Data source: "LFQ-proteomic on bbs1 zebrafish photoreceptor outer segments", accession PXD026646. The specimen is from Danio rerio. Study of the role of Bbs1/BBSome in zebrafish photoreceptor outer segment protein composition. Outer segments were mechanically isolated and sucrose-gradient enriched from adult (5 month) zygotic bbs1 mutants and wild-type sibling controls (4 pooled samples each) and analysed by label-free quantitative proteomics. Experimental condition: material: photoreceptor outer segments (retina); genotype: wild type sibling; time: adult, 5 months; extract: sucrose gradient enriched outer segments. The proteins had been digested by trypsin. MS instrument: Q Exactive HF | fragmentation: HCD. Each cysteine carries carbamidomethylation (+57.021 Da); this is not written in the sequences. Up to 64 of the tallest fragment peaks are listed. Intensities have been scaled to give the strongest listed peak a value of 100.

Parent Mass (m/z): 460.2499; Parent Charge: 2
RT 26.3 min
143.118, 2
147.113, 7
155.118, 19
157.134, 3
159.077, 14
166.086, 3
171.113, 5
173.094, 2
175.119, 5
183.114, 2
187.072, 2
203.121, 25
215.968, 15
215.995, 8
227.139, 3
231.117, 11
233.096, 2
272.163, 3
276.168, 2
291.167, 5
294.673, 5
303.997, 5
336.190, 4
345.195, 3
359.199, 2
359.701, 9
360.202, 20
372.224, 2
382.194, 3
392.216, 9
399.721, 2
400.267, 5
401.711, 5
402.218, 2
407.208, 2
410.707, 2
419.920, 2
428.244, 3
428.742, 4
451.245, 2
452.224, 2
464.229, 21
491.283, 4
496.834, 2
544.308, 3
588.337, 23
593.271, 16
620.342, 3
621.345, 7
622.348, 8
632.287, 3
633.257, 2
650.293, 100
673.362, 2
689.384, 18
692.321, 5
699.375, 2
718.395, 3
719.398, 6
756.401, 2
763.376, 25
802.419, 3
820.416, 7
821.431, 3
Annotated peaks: 147.11 -> y1; 291.17 -> y3; 392.22 -> y4; 491.28 -> y5; 588.34 -> y6; 294.67 -> y6++; 689.38 -> y7; 345.20 -> y7++; 231.12 -> b2; 336.19 -> y7-H2O++; 802.42 -> y8-H2O; 401.71 -> y8-H2O++; 203.12 -> a2; 451.25 -> precursor-H2O++
Matches:
1. VMTPVTSGK (near certain)
Modifications: none
Chemical formula: C39H70N10O13S
Precursor error: +0.9 ppm
Matched intensity: 25%
Backbone bonds with an ion: 6 of 8
Source protein: Dihydropyrimidinase-related protein 2 (dpysl2a, A0A8M1RM42)
Order not shown by the fragments: V1-M2, S7-G8